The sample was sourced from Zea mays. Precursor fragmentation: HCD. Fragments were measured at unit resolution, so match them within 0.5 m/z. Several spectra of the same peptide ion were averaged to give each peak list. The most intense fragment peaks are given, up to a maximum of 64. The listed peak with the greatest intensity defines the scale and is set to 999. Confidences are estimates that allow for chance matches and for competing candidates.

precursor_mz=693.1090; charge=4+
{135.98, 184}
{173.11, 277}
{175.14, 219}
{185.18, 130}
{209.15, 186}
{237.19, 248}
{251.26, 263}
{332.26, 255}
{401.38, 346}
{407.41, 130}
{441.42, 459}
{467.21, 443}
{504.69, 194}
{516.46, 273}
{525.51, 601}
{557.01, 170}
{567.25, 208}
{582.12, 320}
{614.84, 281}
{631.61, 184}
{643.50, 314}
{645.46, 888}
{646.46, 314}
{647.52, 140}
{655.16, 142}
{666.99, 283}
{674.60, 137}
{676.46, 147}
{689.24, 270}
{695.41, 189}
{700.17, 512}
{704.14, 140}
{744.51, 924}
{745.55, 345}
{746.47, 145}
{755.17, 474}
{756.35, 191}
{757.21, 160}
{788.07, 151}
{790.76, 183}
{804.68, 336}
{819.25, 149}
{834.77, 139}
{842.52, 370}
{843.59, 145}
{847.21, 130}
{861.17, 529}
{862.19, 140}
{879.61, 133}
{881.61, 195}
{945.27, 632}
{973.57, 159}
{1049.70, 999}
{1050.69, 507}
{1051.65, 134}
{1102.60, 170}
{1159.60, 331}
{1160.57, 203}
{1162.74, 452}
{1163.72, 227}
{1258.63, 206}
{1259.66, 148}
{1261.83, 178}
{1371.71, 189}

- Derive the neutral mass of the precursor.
  In daltons, 2768.407, from (m/z − 1.00728) × 4.

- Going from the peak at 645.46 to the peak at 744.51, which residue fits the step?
  The gap equals 99.05 and corresponds to valine (V), which has a residue mass of 99.07.

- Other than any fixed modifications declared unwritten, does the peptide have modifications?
  Nope.

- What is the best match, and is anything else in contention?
  * SLNHDQFMEGVLHVLPAHVEDLLR | near certain

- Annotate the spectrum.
  * 175.14 = y1
* 401.38 = y3
* 516.46 = y4
* 645.46 = y5
* 744.51 = y6
* 881.61 = y7
* 441.42 = y7++
* 1049.70 = y9
* 525.51 = y9++
* 1162.74 = y10
* 582.12 = y10++
* 1261.83 = y11
* 631.61 = y11++
* 700.17 = y12++
* 467.21 = y12+++
* 834.77 = y15++
* 557.01 = y15+++
* 643.50 = y17+++
* 819.25 = y21+++
* 567.25 = b5
* 695.41 = b6
* 842.52 = b7
* 973.57 = b8
* 1102.60 = b9
* 1159.60 = b10
* 1258.63 = b11
* 1371.71 = b12
* 755.17 = b13++
* 804.68 = b14++
* 861.17 = b15++
* 945.27 = b17++
* 790.76 = b21+++
* 646.46 = y5 M+1
* 745.55 = y6 M+1
* 843.59 = b7 M+1
* 1050.69 = y9 M+1
* 1160.57 = b10 M+1
* 1163.72 = y10 M+1
* 1259.66 = b11 M+1

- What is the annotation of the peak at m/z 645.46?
  The peak at m/z 645.46 is y5: the last 5 residues (EDLLR), charge 1+.